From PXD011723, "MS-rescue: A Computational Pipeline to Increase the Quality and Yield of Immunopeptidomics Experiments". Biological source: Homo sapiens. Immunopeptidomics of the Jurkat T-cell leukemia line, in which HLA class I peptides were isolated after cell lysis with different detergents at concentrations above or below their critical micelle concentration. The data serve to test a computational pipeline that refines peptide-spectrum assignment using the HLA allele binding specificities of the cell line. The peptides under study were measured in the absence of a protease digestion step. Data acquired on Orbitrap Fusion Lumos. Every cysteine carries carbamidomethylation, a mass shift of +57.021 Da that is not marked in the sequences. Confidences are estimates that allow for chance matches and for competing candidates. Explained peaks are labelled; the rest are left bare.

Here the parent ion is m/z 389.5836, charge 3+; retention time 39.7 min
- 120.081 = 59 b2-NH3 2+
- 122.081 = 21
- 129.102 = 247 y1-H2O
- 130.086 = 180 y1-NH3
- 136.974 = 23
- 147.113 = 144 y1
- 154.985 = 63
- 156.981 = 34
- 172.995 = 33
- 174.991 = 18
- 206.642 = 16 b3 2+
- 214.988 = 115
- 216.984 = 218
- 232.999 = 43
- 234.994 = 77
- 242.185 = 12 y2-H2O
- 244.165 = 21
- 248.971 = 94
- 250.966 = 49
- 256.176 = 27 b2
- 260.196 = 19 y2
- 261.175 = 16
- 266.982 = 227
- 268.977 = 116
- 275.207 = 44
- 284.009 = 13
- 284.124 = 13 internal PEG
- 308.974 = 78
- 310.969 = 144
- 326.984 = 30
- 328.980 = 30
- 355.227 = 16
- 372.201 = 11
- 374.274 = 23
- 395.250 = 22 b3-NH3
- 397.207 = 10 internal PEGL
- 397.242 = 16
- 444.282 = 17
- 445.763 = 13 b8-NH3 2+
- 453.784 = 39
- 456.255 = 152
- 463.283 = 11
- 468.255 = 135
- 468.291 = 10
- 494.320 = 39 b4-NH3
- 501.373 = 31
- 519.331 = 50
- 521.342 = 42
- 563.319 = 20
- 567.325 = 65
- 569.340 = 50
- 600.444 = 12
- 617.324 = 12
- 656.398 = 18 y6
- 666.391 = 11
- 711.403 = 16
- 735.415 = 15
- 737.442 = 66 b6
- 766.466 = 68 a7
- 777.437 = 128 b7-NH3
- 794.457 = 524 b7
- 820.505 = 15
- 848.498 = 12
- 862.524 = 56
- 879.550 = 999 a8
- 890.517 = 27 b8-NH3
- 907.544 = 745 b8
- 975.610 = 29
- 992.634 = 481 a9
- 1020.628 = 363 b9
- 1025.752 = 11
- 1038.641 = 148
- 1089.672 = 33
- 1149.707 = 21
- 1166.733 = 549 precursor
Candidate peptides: {"RVRVPEGLLK": "99%"}
Monoisotopic mass: 1165.7295 Da; Mass error: -0.5 ppm; Matched intensity: 65%; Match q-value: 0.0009; Organism: Homo sapiens; Precursor neutral mass: 1165.729 Da; Stretches of unproven order: R1-V2, P5-E6